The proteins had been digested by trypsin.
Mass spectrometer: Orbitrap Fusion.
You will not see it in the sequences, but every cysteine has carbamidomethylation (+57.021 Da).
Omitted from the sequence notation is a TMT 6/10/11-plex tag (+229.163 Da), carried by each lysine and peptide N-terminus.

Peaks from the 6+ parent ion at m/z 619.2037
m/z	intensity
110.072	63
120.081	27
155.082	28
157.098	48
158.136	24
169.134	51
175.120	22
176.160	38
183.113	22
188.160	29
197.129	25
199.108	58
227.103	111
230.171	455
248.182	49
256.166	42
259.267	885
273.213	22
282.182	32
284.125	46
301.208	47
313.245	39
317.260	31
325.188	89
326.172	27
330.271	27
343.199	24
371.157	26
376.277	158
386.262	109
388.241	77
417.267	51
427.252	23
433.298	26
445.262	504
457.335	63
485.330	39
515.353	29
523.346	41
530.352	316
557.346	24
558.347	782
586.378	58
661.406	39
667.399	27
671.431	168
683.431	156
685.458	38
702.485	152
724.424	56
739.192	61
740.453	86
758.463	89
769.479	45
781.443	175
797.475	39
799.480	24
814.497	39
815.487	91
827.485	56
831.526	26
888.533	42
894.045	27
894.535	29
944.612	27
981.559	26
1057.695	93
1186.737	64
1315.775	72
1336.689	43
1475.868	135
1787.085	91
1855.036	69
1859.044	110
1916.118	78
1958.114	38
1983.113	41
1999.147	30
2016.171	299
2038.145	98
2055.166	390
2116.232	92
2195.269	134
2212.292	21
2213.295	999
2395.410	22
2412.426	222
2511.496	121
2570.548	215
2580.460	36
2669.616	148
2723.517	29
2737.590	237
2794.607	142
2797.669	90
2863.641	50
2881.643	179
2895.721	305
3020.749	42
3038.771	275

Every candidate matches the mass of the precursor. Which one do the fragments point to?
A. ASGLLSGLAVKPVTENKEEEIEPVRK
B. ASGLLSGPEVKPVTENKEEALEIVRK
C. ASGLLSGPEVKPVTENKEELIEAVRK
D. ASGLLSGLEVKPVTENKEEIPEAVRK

ASGLLSGPEVKPVTENKEELIEAVRK (C). b and y ions that find a matching peak: 10 for A, 21 for B, 23 for C and 11 for D.

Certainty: 99%
What each peak is: {"y15": 2213.295, "b4": 558.347, "b3": 445.262, "tag ion": 230.171, "a4": 530.352, "y19": 2895.721, "y16": 2570.548, "b5": 671.431, "y1": 376.277, "internal PEVK": 683.431, "y4": 702.485, "y17": 2669.616, "y15-H2O": 2195.269, "internal PE": 227.103, "y7": 1057.695, "y14": 2116.232, "b7": 815.487, "y11": 1787.085, "b6": 758.463, "b6-H2O": 740.453, "y12": 1916.118, "b2": 388.241, "y9": 1315.775, "y8": 1186.737, "internal VK": 457.335, "internal PE-CO": 199.108, "internal EVK": 586.378, "a3": 417.267, "internal PV-CO": 169.134, "b1": 301.208, "internal GPE": 284.125, "b7-H2O": 797.475, "y5-NH3": 814.497, "y4-NH3": 685.458, "y13-H2O": 1999.147, "b8-H2O": 894.535, "y2-NH3": 515.353, "internal GP": 155.082, "internal PEV": 326.172, "y11++": 894.045, "y6": 944.612, "internal SGPE": 371.157, "y5": 831.526, "internal PV": 197.129, "b3-H2O": 427.252, "a1": 273.213, "b17": 2395.410}